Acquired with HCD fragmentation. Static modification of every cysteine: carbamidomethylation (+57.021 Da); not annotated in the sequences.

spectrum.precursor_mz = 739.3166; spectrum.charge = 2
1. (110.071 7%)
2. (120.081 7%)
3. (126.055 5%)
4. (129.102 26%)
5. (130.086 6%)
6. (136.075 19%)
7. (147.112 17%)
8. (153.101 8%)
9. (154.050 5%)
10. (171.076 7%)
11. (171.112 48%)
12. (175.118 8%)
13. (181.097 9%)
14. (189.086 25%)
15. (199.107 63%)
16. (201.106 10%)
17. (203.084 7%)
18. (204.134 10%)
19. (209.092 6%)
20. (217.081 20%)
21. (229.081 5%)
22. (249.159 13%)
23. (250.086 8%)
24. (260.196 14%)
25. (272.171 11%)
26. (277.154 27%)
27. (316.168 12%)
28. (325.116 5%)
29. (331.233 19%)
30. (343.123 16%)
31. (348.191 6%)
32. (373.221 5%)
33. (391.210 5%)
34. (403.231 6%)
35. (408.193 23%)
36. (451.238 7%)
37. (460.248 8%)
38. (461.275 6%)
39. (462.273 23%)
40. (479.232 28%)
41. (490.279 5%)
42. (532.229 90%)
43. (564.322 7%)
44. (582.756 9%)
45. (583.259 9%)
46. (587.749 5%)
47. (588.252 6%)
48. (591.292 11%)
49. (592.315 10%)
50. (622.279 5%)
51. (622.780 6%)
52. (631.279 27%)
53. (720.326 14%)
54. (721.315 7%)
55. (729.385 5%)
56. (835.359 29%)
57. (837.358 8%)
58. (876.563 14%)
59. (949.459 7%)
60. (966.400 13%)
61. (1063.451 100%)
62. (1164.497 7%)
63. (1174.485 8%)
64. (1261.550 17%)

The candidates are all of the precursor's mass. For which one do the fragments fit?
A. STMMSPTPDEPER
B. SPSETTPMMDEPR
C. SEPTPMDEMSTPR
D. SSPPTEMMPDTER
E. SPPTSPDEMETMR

Select C (SEPTPMDEMSTPR). How many b and y ions does each candidate match? 3 for A, 2 for B, 15 for C, 2 for D and 1 for E.

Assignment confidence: 0.99
Fragment matches:
- y1+, 175.12
- y2+, 272.17
- y3+, 373.22
- y4+, 460.25
- y5+, 591.29
- y6+, 720.33
- y7+, 835.36
- y8+, 966.40
- y9+, 1063.45
- y9++, 532.23
- y10+, 1164.50
- y10++, 582.76
- y11+, 1261.55
- y11++, 631.28
- b2+, 217.08
- y11-H2O++, 622.28
- a2+, 189.09
- PT-CO internal, 171.11
- PT-H2O internal, 181.10
- PT internal, 199.11
- y10++ isotope, 583.26
- y11-H2O++ isotope, 622.78